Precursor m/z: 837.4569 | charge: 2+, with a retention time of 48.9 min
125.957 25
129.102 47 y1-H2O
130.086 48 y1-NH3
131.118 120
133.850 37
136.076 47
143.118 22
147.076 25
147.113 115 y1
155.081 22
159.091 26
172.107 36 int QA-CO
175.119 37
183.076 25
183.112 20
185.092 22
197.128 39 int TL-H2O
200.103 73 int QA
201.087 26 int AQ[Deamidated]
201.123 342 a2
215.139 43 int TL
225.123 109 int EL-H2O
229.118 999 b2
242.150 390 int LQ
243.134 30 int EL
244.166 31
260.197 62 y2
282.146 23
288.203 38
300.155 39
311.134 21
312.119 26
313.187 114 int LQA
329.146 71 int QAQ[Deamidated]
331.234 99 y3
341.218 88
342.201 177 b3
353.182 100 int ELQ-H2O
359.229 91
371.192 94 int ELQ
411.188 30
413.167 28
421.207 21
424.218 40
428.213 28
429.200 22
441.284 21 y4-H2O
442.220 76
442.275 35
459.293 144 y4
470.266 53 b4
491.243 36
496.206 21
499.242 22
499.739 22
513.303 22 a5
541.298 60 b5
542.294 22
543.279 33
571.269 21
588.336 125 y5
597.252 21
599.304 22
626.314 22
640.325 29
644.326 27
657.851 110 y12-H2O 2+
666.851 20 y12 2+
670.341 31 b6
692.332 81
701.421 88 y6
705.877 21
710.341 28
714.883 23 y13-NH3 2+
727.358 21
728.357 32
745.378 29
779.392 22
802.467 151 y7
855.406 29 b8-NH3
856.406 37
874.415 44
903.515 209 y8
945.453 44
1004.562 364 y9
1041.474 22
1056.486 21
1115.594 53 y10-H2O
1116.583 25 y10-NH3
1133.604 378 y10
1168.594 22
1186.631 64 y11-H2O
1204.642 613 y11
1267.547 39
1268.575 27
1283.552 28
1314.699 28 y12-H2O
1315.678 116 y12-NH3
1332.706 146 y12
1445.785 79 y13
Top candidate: VELQAQ[Deamidated]TTTLEQAIK 99%
Modified residues: deamidation on Q6; Formula: C72H124N18O27; Monoisotopic mass: 1672.8883 Da; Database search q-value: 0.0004; Protein match: Filensin (BFSP1, Q12934); Taxon: Homo sapiens

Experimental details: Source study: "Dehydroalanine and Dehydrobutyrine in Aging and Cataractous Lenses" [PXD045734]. Species sampled: Homo sapiens. Experimental condition: material: lens fiber cells; extract: urea-insoluble fraction; lens region: inner nucleus. The sample was digested using trypsin. Fragmentation was carried out by HCD, with Q Exactive as the instrument.